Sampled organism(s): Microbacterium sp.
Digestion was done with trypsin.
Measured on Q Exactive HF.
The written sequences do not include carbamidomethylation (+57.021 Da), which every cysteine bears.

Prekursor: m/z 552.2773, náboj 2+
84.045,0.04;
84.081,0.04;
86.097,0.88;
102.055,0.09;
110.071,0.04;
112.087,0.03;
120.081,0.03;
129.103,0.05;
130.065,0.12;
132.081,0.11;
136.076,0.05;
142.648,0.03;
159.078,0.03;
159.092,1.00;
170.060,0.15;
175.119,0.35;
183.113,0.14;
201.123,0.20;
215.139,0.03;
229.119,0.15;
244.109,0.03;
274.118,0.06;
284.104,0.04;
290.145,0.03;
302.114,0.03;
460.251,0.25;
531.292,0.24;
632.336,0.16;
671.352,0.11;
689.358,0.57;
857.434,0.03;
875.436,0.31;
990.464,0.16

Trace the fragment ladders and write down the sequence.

A neutral mass of 1102.540 Da follows from the precursor at m/z 552.2773 with charge 2+.

From the C-terminus, the y series, with water plus one proton (19.018) as its origin:
y1 175.119: +156.101 = R
y2 290.145: +115.026 = D
y4 460.251: +170.106 = tentatively A + V, or G + L/I, order unknown
y5 531.292: +71.041 = A
y6 632.336: +101.044 = T
y7 689.358: +57.022 = G
y8 875.436: +186.078 = W
y9 990.464: +115.028 = D
Difference between MH+ and the last y ion: 113.08 = L/I

From these steps alone: LDWGTA(170.106 Da)DR. Each L may be isoleucine.

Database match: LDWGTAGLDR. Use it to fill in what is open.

170.106 Da is GL, whose residues add up to 170.106.
The peptide's calculated mass is 1102.541 Da.

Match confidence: 99%
Marked peaks:
m/z 159.092: immonium W
m/z 86.097: immonium L/I
m/z 689.358: y7
m/z 175.119: y1
m/z 875.436: y8
m/z 460.251: y4
m/z 531.292: y5
m/z 201.123: a2
m/z 990.464: y9
m/z 632.336: y6
m/z 229.119: b2
m/z 671.352: y7-H2O
m/z 274.118: DW-CO internal
m/z 244.109: WG internal
m/z 159.078: GT internal
m/z 857.434: y8-H2O
m/z 112.087: immonium R-NH3
m/z 290.145: y2
m/z 302.114: DW internal